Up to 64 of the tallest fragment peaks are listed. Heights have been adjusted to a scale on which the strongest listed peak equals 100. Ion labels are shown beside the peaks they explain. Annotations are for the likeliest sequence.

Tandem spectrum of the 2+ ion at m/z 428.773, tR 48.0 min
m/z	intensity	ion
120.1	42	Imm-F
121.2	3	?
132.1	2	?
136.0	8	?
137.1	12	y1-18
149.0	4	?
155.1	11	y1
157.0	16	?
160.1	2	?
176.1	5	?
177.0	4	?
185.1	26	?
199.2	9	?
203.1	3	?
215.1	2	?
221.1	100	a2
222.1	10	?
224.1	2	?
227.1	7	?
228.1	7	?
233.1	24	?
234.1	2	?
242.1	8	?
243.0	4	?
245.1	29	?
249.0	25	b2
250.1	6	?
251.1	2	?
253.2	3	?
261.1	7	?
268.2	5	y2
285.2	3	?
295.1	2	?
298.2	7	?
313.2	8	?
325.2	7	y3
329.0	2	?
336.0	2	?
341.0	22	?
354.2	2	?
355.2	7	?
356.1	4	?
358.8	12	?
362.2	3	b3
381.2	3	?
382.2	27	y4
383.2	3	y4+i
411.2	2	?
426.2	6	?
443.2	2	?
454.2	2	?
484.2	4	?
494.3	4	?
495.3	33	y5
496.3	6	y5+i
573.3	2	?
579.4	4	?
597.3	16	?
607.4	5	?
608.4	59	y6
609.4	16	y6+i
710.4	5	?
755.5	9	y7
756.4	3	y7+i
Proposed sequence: TFILGGLK[Label:13C(6)15N(2)]
Chance of being right: 99%
Modifications: a heavy SILAC label on K8
Molecular formula: C35[13C]6H69N7[15N]2O10
Theoretical neutral mass: 855.5309 Da
Explained intensity: 53%
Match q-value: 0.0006
Protein: Glutamate--tRNA ligase, cytoplasmic (GUS1, P46655)
Protein's organism: Saccharomyces cerevisiae
Neutral mass: 855.531 Da

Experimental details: The sample was prepared from Saccharomyces cerevisiae. Conditions of this sample: material: chromatin fraction. Digestion: trypsin. Data were collected with HCD fragmentation on Orbitrap Fusion. Low-resolution MS/MS; allow 0.5 m/z on fragment masses.